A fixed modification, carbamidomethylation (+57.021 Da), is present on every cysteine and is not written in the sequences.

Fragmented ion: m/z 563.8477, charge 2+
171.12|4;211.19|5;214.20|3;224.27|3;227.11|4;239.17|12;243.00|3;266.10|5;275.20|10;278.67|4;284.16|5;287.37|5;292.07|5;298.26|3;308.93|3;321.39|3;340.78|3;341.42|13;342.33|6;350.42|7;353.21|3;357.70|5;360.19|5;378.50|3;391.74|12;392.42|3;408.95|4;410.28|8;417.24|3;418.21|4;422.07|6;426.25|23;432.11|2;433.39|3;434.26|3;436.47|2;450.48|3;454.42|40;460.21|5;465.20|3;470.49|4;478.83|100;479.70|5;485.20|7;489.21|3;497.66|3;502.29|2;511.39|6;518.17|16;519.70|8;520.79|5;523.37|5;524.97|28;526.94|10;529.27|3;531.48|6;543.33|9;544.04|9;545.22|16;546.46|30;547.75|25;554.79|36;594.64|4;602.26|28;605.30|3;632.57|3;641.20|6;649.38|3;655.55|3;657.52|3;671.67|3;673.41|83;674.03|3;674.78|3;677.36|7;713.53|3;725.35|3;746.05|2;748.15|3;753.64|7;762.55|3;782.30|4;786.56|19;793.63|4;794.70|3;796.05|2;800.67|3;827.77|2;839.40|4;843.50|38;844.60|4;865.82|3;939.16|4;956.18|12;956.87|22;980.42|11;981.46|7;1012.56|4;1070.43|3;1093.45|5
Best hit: AVLGLADLNLK [firm, 99%]
Mods: none
Theoretical neutral mass: 1125.6758 Da
Precursor error: +4.5 ppm
Intensity explained: 48%
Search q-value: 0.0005
From protein: Anaerobic nitric oxide reductase flavorubredoxin (norV, A0A136WGR4)
Position in protein: 196-206
Observed mass: 1125.681 Da
Interpreted peaks: y_9^2 = 478.83, y_6 = 673.41, b_5 = 454.42, y_8 = 843.50, prec-H2O^2 = 554.79, y_5 = 602.26, a_5 = 426.25, y_9 = 956.87, y_7 = 786.56, b_4 = 341.42, b_10 = 980.42, b_10 13C = 981.46, b_3 = 284.16, y_8 13C = 844.60, b_2 = 171.12

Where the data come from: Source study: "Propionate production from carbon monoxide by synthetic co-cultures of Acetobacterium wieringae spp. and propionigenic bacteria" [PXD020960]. The study's record names Acetobacterium wieringae and Anaerotignum neopropionicum DSM 3847. Sample details: strain: Acetobacterium wieringae strain JM + Anaerotignum neopropionicum DSM 3847; material: cell pellet; treatment: carbon monoxide with 20 mM acetate; medium: basal medium with 1 mM formate, 0.1 g/L yeast extract, 20 mM acetate, CO/N2/CO2 (50:30:20) headspace; time: day 15; extract: SDS lysate, in-gel trypsin digest; fraction: gel slice 3. enzyme=trypsin. Setup: LTQ Orbitrap, CID. The fragment scans are low resolution (about ±0.5 m/z).